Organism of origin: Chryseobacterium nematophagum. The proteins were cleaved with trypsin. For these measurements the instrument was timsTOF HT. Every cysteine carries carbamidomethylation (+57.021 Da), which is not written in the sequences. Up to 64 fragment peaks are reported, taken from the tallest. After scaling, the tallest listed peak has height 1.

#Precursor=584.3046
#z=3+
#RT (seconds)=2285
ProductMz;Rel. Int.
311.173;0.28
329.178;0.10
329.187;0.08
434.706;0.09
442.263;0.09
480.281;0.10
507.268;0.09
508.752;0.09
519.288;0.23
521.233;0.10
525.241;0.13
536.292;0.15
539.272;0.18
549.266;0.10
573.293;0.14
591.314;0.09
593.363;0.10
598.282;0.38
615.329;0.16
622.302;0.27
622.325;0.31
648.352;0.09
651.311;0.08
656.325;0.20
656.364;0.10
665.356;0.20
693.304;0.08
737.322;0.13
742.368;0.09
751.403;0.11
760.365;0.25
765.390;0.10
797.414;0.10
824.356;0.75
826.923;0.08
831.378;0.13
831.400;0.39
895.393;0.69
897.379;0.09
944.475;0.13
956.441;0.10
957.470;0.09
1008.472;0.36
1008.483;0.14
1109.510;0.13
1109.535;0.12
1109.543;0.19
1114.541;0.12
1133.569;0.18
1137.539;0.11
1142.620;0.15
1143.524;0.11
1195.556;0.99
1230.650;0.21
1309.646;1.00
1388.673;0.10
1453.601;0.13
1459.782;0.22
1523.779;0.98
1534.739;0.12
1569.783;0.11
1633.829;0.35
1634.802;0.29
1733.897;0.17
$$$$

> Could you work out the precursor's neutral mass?
Take the m/z, subtract 1.00728, multiply what remains by 3, and you get 1749.892 Da.

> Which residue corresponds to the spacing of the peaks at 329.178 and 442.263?
The step is 113.085; leucine or isoleucine (L/I) has residue mass 113.084 and matches it.

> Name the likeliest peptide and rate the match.
VQTILSTLASDDM(+15.99)KGR - confident, 99%

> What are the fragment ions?
* 1309.646 = y12
* 1523.779 = y14
* 824.356 = y7
* 895.393 = y8
* 831.400 = y8-CH4SO
* 1633.829 = y15-H2O
* 1634.802 = y15-NH3
* 311.173 = b3-H2O
* 622.302 = y5
* 1459.782 = y14-CH4SO
* 1008.483 = y9
* 944.475 = y9-CH4SO
* 737.322 = y6
* 1109.535 = y10
* 329.178 = b3
* 442.263 = b4
* 507.268 = y4

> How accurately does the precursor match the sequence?
Since the calculated m/z is 584.3050, the error works out to -0.6 ppm.

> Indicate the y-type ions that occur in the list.
y4, y5, y6, y7, y8, y9, y10, y12 and y14.

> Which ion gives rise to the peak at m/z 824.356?
The m/z 824.356 peak is y7, meaning the last 7 residues (SDDMKGR), charge 1+.